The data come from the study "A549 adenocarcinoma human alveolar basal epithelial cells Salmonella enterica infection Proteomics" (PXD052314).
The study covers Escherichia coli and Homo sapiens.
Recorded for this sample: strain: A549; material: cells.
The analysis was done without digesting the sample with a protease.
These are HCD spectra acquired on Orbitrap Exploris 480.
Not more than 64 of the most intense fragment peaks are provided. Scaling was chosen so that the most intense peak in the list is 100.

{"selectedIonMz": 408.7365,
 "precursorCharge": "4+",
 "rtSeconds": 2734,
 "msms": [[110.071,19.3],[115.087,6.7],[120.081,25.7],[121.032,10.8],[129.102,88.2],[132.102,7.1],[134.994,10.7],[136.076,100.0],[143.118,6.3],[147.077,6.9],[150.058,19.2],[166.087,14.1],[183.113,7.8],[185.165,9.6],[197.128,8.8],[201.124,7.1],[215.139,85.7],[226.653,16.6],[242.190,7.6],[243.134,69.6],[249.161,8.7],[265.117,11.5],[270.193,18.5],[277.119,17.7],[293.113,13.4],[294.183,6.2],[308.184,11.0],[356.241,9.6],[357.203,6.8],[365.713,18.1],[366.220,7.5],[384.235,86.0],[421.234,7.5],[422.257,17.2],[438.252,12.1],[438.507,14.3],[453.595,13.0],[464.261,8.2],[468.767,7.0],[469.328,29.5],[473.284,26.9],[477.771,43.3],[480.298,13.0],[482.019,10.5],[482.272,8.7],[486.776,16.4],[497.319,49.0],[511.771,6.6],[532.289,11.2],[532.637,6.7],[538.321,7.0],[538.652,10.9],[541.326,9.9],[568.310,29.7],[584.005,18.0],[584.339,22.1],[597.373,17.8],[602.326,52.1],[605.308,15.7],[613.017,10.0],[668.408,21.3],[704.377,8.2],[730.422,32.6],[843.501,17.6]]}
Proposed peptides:
1. RLNLYELKEGRQI, confident, 99%
Formula: C72H122N22O21
Calculated mass: 1630.9155 Da
Precursor mass error: +0.9 ppm
Backbone bonds with an ion: 9 of 12
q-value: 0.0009
Source protein: Proteasome subunit beta type-3 (PSMB3, P49720)
Taxon: Homo sapiens
Order not shown by the fragments: R1-L2, G10-Q12
Interpreted peaks: {"132.102": "y1", "136.076": "imm Y", "243.134": "y2-NH3", "249.161": "b4++", "265.117": "int. YE-CO", "270.193": "b2", "293.113": "int. YE", "356.241": "a3", "357.203": "y6-NH3++", "365.713": "y6++", "384.235": "b3", "422.257": "y7++", "473.284": "y4", "477.771": "y8-H2O++", "480.298": "b4-NH3", "486.776": "y8++", "497.319": "b4", "568.310": "y9++", "602.326": "y5", "730.422": "y6", "843.501": "y7"}